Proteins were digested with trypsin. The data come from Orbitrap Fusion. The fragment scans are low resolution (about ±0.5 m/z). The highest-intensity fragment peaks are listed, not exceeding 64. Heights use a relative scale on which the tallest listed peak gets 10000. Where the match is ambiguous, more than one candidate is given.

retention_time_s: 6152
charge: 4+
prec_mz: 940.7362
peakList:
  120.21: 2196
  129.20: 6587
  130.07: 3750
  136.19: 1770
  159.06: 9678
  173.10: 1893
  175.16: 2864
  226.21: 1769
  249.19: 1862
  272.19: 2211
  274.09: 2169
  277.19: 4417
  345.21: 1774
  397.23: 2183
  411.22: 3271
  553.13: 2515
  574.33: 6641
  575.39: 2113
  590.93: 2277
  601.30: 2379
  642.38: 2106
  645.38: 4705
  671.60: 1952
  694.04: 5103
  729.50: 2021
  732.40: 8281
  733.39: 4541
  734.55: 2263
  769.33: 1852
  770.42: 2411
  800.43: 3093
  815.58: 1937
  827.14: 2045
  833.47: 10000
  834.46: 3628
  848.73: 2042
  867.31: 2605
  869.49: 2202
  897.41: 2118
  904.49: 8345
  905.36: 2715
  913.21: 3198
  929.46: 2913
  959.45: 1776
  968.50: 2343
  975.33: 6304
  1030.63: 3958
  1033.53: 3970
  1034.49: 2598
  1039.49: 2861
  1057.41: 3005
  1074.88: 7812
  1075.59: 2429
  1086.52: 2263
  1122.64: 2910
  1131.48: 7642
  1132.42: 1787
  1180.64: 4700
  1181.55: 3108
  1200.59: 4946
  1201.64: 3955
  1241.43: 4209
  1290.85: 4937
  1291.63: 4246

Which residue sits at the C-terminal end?
That is arginine (R).

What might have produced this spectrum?
KLGLETSAEGVDWLLAQSEKPDLVFEATSAYVHR [high, 99%]

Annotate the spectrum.
y1 175.16
y3 411.22
y4 574.33
y5 645.38
y6 732.40
y7 833.47
y8 904.49
y9 1033.53
y10 1180.64
y10++ 590.93
y17++ 975.33
y19++ 1074.88
y20++ 1131.48
b6 642.38
b7 729.50
b8 800.43
b9 929.46
b12 1200.59
b12++ 601.30
b13++ 694.04
b23++ 1241.43
b24++ 1290.85
b10-H2O 968.50
b17-H2O++ 897.41
y18++ or b29+++ 1039.49
imm F 120.21
imm Y 136.19
imm W 159.06
y4 isotope 575.39
y6 isotope 733.39
y7 isotope 834.46
y8 isotope 905.36
y9 isotope 1034.49
y10 isotope 1181.55
b12 isotope 1201.64

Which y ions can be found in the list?
y1, y3, y4, y5, y6, y7, y8, y9, y10, y17, y19 and y20.

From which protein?
Acetaldehyde dehydrogenase 2 (mhpF, A0R4S7), residues 49 to 82.

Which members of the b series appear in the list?
b6, b7, b8, b9, b12, b13, b23 and b24.